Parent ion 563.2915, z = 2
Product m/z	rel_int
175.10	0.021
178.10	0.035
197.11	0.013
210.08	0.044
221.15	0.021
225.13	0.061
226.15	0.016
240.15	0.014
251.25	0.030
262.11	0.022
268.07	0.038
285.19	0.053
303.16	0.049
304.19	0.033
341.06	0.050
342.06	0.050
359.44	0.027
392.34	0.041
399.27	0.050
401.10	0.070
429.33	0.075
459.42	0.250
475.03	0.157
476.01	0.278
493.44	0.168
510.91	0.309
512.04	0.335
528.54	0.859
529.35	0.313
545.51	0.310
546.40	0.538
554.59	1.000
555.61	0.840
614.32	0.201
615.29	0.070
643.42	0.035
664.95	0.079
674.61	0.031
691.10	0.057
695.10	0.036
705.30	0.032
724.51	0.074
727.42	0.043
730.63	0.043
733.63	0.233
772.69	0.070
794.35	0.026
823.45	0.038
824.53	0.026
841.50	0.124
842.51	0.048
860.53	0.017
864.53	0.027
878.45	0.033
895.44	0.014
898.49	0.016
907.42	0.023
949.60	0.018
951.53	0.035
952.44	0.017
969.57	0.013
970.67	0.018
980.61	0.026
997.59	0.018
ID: K[Formyl]QNLSSHQR - 85% / [Formyl]-KQNLSSHQR - 5%
Mods: formylation on K1
Mass error: -0.2 ppm
Bond coverage: 5 of 8
Measured neutral mass: 1124.568 Da
Stretches of unproven order: K1-Q2, S5-H7
Assigned peaks under the best match: 175.10 -> y1, 268.07 -> b2-NH3, 303.16 -> y2, 399.27 -> b3, 554.59 -> prec-H2O(2+), 614.32 -> y5, 615.29 -> y5+i, 727.42 -> y6, 841.50 -> y7, 842.51 -> y7+i

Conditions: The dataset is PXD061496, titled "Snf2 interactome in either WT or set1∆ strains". The sample originates from Saccharomyces cerevisiae. Sample details: material: Snf2-GFP affinity purification; extract: GFP nanobody pull-down, in-gel trypsin digest. The protease used was trypsin. Measurements were performed with Orbitrap Fusion as the instrument. Fragment masses are of low resolution, good to about 0.5 m/z.